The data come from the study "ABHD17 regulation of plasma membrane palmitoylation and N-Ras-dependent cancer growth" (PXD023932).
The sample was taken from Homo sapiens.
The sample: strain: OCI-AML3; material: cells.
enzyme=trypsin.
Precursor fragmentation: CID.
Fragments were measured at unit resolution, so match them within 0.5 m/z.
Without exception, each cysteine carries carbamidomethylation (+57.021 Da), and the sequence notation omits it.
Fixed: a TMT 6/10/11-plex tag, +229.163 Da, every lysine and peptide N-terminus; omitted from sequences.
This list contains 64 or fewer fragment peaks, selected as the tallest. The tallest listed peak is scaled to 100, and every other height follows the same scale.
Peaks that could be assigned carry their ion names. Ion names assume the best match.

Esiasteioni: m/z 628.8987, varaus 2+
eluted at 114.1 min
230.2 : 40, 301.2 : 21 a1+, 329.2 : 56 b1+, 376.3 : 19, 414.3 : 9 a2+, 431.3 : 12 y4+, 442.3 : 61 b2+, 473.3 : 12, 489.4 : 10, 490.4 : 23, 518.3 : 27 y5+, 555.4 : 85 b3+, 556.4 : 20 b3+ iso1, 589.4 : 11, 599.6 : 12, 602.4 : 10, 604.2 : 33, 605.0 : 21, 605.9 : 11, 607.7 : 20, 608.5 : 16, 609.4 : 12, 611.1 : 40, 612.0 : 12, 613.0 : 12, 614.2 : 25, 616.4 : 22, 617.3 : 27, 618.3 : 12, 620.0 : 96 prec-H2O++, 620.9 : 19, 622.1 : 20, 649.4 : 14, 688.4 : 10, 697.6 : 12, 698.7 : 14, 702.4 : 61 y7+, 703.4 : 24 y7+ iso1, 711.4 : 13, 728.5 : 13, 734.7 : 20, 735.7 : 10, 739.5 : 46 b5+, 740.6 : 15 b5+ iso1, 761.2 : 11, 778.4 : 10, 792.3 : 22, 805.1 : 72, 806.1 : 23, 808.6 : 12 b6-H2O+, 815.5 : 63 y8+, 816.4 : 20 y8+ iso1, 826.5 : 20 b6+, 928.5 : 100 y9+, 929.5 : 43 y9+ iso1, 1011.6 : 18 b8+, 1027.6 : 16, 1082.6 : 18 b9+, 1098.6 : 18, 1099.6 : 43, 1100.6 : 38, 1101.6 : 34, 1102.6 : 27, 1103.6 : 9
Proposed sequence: VLLALSGQAR (secure, 99%)
Modifications: only the fixed ones | Calculated mass: 1255.7815 Da | Error: +1.1 ppm | Matched intensity: 49% | Bonds covered: 7 of 9 | From protein: Carbohydrate sulfotransferase 13 (CHST13, Q8NET6) | Stretches of unproven order: A4-L5, G7-Q8